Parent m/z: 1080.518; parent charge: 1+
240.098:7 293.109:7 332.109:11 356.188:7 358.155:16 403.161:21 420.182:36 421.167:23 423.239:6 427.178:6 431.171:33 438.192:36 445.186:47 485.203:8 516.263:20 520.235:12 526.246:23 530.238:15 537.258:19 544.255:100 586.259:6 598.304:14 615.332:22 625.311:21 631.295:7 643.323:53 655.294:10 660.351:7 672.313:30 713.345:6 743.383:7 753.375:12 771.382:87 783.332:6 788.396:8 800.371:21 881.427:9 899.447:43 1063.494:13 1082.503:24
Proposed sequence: VSDELVQQY
Conf.: 0.99
Also possible: nothing close
Intensity explained: 73%
Cleavages seen: 5 of 8
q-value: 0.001
Assigned peaks: 332.109: internal-SDE; 356.188: internal-VQQ; 358.155: internal-DEL; 420.182: y3-H2O; 431.171: b4; 438.192: y3; 445.186: internal-SDEL; 516.263: a5; 520.235: y4-NH3; 526.246: b5-H2O; 537.258: y4; 544.255: b5; 615.332: a6; 625.311: b6-H2O; 643.323: b6; 743.383: a7; 753.375: b7-H2O; 771.382: b7; 881.427: b8-H2O; 899.447: b8; 1063.494: prec-NH3

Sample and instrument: The sample was obtained from Homo sapiens. Recorded for this sample: material: pleural effusion cells; clinical group: epithelioid malignant pleural mesothelioma; extract: HLA class I peptides (W6/32 immunoprecipitation). There was no protease digestion in this experiment. Note that the instrument was Bruker Daltonics timsTOF series.